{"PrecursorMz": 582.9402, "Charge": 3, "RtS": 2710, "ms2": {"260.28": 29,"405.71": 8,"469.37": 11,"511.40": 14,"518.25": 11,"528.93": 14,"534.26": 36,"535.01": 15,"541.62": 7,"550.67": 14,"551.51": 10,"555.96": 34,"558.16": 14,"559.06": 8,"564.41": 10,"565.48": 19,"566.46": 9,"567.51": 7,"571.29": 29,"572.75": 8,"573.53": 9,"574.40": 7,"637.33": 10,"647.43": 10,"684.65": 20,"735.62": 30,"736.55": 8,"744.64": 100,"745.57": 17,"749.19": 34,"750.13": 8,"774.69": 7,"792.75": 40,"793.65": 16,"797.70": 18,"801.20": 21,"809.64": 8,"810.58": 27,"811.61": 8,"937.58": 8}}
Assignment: YSEKED[+57.0215]KYEEEIK, 0.65; else YSEKEDK[+57.0215]YEEEIK, 0.10; else YSEKE[+57.0215]DKYEEEIK, 0.05
Localization is not certain.
Source protein: Tropomyosin alpha-4 chain (TPM4, P67936)
Protein positions: 178-190
Taxon: Homo sapiens
Peaks accounted for under the best match: 260.28 is y2+, 469.37 is b7++, 518.25 is y4+, 534.26 is b12+++, 550.67 is b8++, 555.96 is y8++, 637.33 is b5+, 647.43 is y5+, 684.65 is y10++, 735.62 is b11-H2O++, 744.64 is b11++, 749.19 is y11++, 792.75 is y12++, 801.20 is b12++, 810.58 is y6+, 811.61 is y6+ isotope, 937.58 is b7+

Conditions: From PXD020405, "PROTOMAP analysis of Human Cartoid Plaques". The sample derives from Homo sapiens. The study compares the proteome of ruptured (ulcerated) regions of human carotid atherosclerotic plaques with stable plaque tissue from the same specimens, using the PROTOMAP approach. Sample details: material: carotid atherosclerotic plaque tissue; clinical group: carotid atherosclerosis; method: SDS-PAGE in-gel tryptic digest, label-free LC-MS/MS; fraction: gel band 14. The sample was digested using trypsin. Peptides were fragmented with CID. Expect fragment mass errors of up to 0.5 m/z.